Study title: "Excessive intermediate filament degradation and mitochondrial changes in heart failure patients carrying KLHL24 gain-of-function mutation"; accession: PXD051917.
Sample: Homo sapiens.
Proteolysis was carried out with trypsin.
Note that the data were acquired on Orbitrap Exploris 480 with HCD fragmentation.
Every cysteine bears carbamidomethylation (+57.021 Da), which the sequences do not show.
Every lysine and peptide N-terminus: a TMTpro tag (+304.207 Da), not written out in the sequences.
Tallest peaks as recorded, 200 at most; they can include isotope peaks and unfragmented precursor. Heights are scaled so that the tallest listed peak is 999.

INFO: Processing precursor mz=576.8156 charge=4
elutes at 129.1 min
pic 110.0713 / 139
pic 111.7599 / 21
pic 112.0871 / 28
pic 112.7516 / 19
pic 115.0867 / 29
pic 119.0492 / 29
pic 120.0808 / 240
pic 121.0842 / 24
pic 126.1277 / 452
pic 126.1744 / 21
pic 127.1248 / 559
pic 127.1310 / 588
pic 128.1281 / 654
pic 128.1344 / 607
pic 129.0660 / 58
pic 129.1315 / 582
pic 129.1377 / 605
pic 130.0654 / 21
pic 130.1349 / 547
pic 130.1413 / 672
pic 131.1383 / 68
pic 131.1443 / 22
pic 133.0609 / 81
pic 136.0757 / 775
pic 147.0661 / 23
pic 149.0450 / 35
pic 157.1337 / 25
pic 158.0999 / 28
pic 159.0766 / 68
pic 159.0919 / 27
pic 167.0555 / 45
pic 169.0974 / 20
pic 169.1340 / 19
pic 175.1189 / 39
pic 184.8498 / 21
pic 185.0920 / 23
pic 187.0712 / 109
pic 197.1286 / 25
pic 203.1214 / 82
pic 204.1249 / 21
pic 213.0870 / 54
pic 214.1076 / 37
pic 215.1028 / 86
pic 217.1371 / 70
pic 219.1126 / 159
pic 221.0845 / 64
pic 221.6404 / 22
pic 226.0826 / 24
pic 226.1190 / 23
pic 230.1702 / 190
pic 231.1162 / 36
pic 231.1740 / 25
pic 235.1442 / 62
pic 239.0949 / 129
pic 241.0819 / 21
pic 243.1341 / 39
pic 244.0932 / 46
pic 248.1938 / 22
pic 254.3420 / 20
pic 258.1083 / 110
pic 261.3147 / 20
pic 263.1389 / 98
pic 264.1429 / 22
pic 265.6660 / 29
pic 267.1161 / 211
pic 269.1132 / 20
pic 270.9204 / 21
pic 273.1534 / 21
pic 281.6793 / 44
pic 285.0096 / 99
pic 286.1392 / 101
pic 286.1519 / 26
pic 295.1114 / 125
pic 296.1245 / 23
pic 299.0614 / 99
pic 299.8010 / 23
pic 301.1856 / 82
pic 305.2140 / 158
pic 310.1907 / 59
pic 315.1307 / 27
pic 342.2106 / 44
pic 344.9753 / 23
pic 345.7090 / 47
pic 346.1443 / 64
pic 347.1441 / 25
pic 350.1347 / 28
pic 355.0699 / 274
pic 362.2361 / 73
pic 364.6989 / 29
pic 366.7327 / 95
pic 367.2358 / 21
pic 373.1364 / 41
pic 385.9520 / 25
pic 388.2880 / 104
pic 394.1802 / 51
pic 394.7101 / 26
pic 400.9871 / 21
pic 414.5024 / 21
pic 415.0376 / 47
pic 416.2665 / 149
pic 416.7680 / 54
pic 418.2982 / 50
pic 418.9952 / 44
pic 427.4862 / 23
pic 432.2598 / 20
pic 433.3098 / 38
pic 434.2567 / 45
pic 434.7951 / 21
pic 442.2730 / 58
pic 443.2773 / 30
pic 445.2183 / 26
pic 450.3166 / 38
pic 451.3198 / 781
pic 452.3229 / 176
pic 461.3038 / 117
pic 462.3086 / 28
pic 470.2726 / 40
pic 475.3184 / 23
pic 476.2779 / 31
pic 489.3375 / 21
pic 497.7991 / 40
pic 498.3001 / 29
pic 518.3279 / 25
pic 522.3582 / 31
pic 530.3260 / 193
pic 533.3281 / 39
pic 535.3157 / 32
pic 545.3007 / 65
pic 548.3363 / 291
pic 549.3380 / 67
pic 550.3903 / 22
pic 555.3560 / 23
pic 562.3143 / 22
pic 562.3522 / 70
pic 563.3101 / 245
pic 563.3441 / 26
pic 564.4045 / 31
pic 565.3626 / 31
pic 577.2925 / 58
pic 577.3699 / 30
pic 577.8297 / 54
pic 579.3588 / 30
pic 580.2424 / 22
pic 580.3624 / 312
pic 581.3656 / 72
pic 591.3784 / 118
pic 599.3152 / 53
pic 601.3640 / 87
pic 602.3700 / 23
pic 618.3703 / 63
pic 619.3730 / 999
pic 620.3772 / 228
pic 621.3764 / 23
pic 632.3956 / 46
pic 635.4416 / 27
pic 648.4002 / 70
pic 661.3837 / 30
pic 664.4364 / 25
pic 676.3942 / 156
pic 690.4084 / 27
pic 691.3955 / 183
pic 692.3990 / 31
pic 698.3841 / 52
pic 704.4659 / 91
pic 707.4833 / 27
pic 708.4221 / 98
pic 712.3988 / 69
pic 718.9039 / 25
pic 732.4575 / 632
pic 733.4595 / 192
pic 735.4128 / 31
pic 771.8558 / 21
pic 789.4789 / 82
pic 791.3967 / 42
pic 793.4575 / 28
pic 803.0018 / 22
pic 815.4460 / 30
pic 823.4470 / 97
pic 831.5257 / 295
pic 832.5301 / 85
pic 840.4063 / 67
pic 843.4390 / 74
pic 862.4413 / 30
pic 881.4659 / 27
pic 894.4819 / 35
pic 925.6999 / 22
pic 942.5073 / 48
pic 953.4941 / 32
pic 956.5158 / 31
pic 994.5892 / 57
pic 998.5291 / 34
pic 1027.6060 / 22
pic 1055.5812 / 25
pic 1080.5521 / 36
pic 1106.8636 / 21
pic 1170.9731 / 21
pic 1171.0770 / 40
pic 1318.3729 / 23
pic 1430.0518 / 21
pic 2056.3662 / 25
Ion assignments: 451.3198 y1, 580.3624 y2, 708.4221 y3, 823.4470 y4, 894.4819 y5, 1080.5521 y7, 843.4390 y12²⁺, 362.2361 b1, 461.3038 b2, 548.3363 b3, 619.3730 b4, 732.4575 b5, 831.5257 b6, 994.5892 b7, 562.3522 y2-H2O, 281.6793 y2-H2O²⁺, 690.4084 y3-H2O, 691.3955 y3-NH3, 345.7090 y3-H2O²⁺, 530.3260 b3-H2O, 601.3640 b4-H2O, 433.3098 a2, 591.3784 a4, 704.4659 a5, 159.0766 SA internal, 187.0712 DA internal, 203.1214 MV-CO internal, 215.1028 VD internal, 231.1162 MV internal, 235.1442 VY-CO internal, 244.0932 DQ internal, 258.1083 QE internal, 263.1389 VY internal, 267.1161 YM-CO internal, 286.1392 VDA internal, 295.1114 YM internal, 315.1307 ADQ internal, 346.1443 MVD internal, 373.1364 DQE internal, 394.1802 VYM internal, 136.0757 imm. Y, 305.2140 intact tag, 126.1277 reporter, 127.1248 reporter, 127.1310 reporter, 128.1281 reporter, 128.1344 reporter, 129.1315 reporter, 129.1377 reporter, 130.1349 reporter, 130.1413 reporter, 131.1383 reporter, 131.1443 reporter, 204.1249 MV-CO internal+i, 264.1429 VY internal+i, 347.1441 MVD internal+i, 452.3229 y1+i, 462.3086 b2+i, 549.3380 b3+i, 581.3656 y2+i, 602.3700 b4-H2O+i, 620.3772 b4+i, 621.3764 b4+2i, 692.3990 y3-NH3+i, 733.4595 b5+i, 832.5301 b6+i
Peptide call: GVSAIVYMVDAADQEK
Probability: 99%
Molecular formula: C89[13C]14H168N20[15N]4O32S | Calculated mass: 2303.2328 Da | Precursor error: +0.2 ppm | Bond coverage: 13 of 15 | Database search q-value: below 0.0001 | Protein match: ADP-ribosylation factor-like protein 8A (ARL8A, Q96BM9) | Protein positions: 88-103 | Species: Homo sapiens | Measured neutral mass: 2303.233 Da | Order taken from the database: M8-V9, D10-A11